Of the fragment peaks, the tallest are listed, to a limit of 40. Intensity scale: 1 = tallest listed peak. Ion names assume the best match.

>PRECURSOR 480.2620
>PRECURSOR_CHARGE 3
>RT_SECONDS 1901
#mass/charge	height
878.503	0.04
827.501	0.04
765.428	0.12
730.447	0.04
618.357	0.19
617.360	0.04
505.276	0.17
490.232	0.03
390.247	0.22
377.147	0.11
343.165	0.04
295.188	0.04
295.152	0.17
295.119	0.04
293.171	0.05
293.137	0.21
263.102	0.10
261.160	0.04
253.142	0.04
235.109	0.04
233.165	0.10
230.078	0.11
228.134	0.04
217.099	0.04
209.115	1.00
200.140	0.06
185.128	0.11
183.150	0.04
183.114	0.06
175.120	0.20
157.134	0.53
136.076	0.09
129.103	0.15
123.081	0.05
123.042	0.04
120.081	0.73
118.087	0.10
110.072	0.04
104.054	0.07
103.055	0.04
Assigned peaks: y1 at 175.120 | y3 at 390.247 | y4 at 505.276 | y4²⁺ at 253.142 | y5 at 618.357 | y6 at 765.428 | y7 at 878.503 | b2 at 185.128 | a2 at 157.134 | internal NL-CO at 200.140 | internal NL at 228.134 | internal DN at 230.078 | internal LF-CO at 233.165 | internal FD-CO at 235.109 | internal LF at 261.160 | internal FD at 263.102 | internal DNL at 343.165 | internal FDN at 377.147 | internal LFDN at 490.232 | immonium F at 120.081
Putative peptide: ALFDNLFLN[Deamidated]SKR
Estimated confidence: very high
Mass error: +1.8 ppm | Bonds covered: 7 of 11 | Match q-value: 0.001 | Protein match: DNA-directed RNA polymerase subunit beta (rpoB, A0A0K2GAJ6) | Location: 390-401 | Organism: Nitrospira moscoviensis

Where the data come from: The material is from Nitrospira moscoviensis. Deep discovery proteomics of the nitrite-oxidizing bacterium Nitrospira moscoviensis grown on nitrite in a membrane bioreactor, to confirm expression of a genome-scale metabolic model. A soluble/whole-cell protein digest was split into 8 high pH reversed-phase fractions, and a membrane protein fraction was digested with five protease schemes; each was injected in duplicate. Experimental condition: strain: M-1; genome: NZ_CP011801.1; material: cells; medium: NOB mineral salts medium with nitrite; setting: membrane bioreactor, steady state; extract: membrane protein fraction (DDM solubilised). Proteolytic enzyme: trypsin. Instrument = Q Exactive.